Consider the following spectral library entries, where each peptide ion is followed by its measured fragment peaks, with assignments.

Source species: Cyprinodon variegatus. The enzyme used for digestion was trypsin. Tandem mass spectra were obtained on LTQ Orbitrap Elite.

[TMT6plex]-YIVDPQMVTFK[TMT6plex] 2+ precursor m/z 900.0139
112.509	34	?
140.700	34	?
142.241	37	?
153.268	40	?
173.149	65	?
183.815	35	?
186.153	81	?
186.563	35	?
216.030	37	?
226.118	83	?
230.170	999	whole tag
230.416	37	?
247.671	44	?
248.154	36	?
251.248	507	?
255.248	575	?
255.261	345	?
257.255	243	?
257.268	167	?
259.262	127	?
261.269	124	?
264.688	43	?
301.244	180	?
323.349	43	?
329.238	117	?
357.159	68	int PQM
365.238	167	a1
368.272	39	?
376.275	121	y1
393.234	339	b1
394.502	47	?
420.025	51	?
429.090	78	?
465.559	38	?
478.321	70	a2
506.318	155	b2
522.297	41	?
524.788	61	?
597.885	48	?
624.389	109	y3
661.899	46	?
666.968	49	?
685.689	50	?
696.447	49	?
720.412	351	b4
941.811	51	?
945.513	81	b6
1015.398	55	?
1079.600	132	y7
1092.542	70	?
1128.647	56	?
1175.634	55	b8
1266.938	57	?
1283.752	73	?
1330.205	62	?
1385.793	63	?
1391.575	62	?
1412.869	66	?
1471.777	77	?
1493.290	67	?
1498.495	71	?
1536.546	69	?
1759.200	79	?
1792.132	77	?
Confidence in the match: 0.99

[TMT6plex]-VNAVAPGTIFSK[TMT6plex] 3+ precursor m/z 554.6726
110.071	102	?
120.081	240	imm(F)
136.076	64	?
155.081	269	int PG
159.092	75	?
175.119	97	?
186.152	76	?
228.134	62	?
230.170	638	whole tag
238.119	235	int PGT-H2O
248.181	173	?
251.248	573	?
253.242	452	?
255.248	812	?
255.261	365	?
256.130	106	int PGT
257.255	442	?
257.268	240	?
261.269	196	?
301.243	79	a1
323.207	68	?
329.239	76	b1
342.111	61	?
343.253	138	?
376.276	198	y1
378.417	76	?
404.900	63	?
443.282	347	b2
463.308	282	y2
486.325	340	a3
514.318	996	b3
559.743	66	?
576.390	81	?
585.392	81	a4
604.329	80	?
610.375	999	y3
613.386	767	b4
620.480	64	?
636.427	62	?
648.390	68	?
684.424	601	b5
723.457	148	y4
797.664	67	?
801.024	62	?
803.443	61	?
811.859	73	?
834.079	61	?
841.394	66	?
914.616	77	?
921.534	73	b8-H2O
939.540	64	b8
945.231	72	?
952.487	64	?
1067.192	73	?
1087.495	89	?
1097.349	78	?
1199.463	75	?
1257.481	75	?
1277.245	80	?
1414.150	82	?
1562.994	100	?
1567.498	91	?
1581.026	110	?
1642.644	99	?
Confidence in the match: 0.99